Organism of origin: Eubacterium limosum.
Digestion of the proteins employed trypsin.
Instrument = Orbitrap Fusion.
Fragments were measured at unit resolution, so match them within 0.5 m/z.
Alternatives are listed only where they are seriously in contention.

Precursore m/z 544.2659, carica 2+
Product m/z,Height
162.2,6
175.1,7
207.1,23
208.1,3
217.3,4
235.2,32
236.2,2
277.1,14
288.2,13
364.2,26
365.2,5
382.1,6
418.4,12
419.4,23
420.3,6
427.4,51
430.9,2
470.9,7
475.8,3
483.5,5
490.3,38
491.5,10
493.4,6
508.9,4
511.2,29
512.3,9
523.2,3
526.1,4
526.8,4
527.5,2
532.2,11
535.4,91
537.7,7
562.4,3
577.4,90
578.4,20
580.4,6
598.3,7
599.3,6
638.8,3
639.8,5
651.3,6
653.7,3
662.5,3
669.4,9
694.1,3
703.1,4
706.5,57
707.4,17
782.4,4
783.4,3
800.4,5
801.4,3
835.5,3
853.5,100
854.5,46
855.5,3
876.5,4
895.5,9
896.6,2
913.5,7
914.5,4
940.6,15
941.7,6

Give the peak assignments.
y1 (175.1), a2 (207.1), b2-H2O (217.3), b2 (235.2), y2 (288.2), b3-H2O (364.2), b3-H2O M+1 (365.2), y7-H2O 2+ (418.4), y3 (419.4), y3 M+1 (420.3), y7 2+ (427.4), y4 (490.3), y4 M+1 (491.5), b4 (511.2), b4 M+1 (512.3), parent-H2O 2+ (535.4), y5 (577.4), y5 M+1 (578.4), b5-H2O (580.4), b5 (598.3), b6-H2O (651.3), b6 (669.4), y6 (706.5), y6 M+1 (707.4), b7-H2O (782.4), b7 (800.4), y7-H2O (835.5), y7 (853.5), y7 M+1 (854.5), b8-H2O (895.5), b8-H2O M+1 (896.6), b8 (913.5), b8 M+1 (914.5), y8 (940.6), y8 M+1 (941.7)

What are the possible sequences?
1) FSFESAMLR (99%)

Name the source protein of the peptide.
Aspartate carbamoyltransferase (pyrB, A0AAC9W2I9), residues 57 to 65.

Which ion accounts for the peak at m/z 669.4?
That peak, m/z 669.4, is b6: the first 6 residues (FSFESA), charge 1+.

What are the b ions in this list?
b2, b4, b5, b6, b7 and b8.